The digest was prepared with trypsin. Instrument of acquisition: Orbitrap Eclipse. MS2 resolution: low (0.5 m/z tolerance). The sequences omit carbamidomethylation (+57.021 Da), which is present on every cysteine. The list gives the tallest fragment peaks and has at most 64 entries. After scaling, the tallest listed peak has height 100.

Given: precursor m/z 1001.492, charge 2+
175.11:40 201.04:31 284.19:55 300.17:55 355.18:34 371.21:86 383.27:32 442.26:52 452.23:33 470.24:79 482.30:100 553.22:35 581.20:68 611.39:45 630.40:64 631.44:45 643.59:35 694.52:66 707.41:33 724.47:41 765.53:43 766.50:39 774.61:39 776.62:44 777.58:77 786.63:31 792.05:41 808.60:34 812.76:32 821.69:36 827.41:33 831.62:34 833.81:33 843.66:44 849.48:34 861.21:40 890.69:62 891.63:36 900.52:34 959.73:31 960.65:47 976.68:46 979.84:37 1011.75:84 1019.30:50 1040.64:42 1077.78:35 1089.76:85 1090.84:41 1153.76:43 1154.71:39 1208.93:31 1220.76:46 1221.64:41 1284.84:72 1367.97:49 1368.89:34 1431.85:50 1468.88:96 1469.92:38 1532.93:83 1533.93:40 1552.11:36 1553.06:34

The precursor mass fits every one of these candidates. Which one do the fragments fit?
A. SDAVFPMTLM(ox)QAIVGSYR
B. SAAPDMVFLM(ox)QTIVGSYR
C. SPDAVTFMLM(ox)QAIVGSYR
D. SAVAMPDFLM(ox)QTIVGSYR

(C)

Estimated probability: 99%
Assignments: 175.11: y1 | 482.30: y4 | 581.20: y5 | 694.52: y6 | 765.53: y7 | 1040.64: y9 | 1153.76: y10 | 1284.84: y11 | 1431.85: y12 | 1532.93: y13 | 300.17: b3 | 371.21: b4 | 470.24: b5 | 849.48: b8 | 452.23: b5-H2O | 1154.71: y10 M+1 | 1533.93: y13 M+1